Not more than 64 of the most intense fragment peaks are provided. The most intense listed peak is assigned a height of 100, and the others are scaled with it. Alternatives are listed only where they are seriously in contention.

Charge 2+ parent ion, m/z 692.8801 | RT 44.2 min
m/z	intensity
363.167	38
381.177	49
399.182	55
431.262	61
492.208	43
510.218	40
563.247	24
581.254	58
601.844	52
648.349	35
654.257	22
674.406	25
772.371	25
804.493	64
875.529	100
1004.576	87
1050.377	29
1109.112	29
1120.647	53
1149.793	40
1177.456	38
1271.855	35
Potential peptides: {"AGRRHILAEM(+31.99)AK": "very low"}
Fragment ions: 381.177 [y3], 510.218 [y4], 581.254 [y5], 804.493 [b7], 875.529 [b8], 1004.576 [b9], 363.167 [y3-H2O], 492.208 [y4-H2O], 563.247 [y5-H2O], 648.349 [y11-H2O++]

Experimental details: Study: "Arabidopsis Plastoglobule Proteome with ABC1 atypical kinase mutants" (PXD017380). Taxonomy: Arabidopsis thaliana. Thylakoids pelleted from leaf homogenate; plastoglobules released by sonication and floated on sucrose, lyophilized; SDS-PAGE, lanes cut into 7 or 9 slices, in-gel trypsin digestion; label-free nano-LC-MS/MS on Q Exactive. Enzyme: trypsin. Instrument: Q Exactive.